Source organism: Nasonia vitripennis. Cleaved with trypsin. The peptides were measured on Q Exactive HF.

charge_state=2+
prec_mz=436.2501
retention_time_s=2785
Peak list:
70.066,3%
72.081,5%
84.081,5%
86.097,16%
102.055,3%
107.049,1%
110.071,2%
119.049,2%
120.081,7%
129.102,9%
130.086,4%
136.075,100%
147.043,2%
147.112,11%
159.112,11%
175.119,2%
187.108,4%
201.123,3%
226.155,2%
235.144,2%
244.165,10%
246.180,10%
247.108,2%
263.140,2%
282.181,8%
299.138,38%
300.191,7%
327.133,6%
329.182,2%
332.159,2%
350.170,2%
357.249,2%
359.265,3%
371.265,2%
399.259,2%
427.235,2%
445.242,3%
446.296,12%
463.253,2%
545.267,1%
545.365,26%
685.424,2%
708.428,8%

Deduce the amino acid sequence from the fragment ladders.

Converting the precursor at m/z 436.2501 (2+) to neutral mass gives 870.486 Da.

y series, read from the C-terminus, beginning at water plus a proton (19.018):
y1 147.112: +128.094 = K
y2 246.180: +99.068 = V
y3 359.265: +113.085 = L/I
y4 446.296: +87.031 = S
y5 545.365: +99.069 = V
y6 708.428: +163.063 = Y
Last y -> MH+ (whole peptide): 163.06 = Y

We match the spectrum to YYVSLVK, calculated mass 870.485 Da. These steps cannot tell L from I.

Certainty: high
Fragment annotation: immonium V = 72.081 | immonium K-17 = 84.081 | immonium L/I = 86.097 | y1-18 = 129.102 | y1-17 = 130.086 | immonium Y = 136.075 | y1 = 147.112 | int VS-28 = 159.112 | int VS = 187.108 | int SL = 201.123 | int YV-28 = 235.144 | y2 = 246.180 | int YV = 263.140 | int VSL-18 = 282.181 | a2 = 299.138 | int VSL = 300.191 | b2 = 327.133 | int YVS-18 = 332.159 | int YVS = 350.170 | y3 = 359.265 | int VSLV = 399.259 | y4 = 446.296 | int YVSL = 463.253 | y5 = 545.365 | y6 = 708.428